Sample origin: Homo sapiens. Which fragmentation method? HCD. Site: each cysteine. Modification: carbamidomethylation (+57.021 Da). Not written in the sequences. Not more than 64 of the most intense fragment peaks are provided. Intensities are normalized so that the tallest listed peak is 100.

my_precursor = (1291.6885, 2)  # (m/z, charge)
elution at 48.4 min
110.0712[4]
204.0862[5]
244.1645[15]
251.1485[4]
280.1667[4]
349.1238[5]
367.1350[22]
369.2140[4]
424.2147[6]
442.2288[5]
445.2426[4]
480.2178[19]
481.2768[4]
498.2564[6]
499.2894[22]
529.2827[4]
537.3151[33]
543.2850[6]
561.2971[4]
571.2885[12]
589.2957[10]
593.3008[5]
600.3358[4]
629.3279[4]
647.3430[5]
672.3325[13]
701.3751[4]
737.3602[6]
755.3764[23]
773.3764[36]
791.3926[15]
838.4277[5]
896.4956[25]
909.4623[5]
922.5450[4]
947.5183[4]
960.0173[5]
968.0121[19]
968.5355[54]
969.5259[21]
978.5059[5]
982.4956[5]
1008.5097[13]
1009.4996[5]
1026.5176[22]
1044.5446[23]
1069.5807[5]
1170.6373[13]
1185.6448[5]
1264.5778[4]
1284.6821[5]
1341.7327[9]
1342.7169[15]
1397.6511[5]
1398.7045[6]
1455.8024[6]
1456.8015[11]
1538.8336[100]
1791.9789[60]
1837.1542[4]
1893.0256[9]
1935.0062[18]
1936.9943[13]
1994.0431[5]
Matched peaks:
1538.8336 → y16
1791.9789 → y19
968.5355 → y10
773.3764 → b8-H2O
896.4956 → y19++
1044.5446 → b11
1026.5176 → b11-H2O
499.2894 → y5
791.3926 → b8
244.1645 → y2
1170.6373 → y12
672.3325 → b7-H2O
571.2885 → b6-H2O
589.2957 → b6
1893.0256 → y20
424.2147 → b5-H2O
1069.5807 → y11
442.2288 → b5
1994.0431 → y21
701.3751 → y7
600.3358 → y6
369.2140 → int(PSAL)
561.2971 → a6
481.2768 → y5-H2O
445.2426 → int(PSLF)
Call: GSPSLFTTPGVPSALTTPGLTTPGTPK
Confidence in the match: strong, 90%
Modified residues: none | Calculated mass: 2581.3639 Da | Species: Homo sapiens | Observed mass: 2581.362 Da | Residues whose order the peaks leave open: G1-L5, P9-V11, P12-L15, P18-L20, P23-T25, P26-K27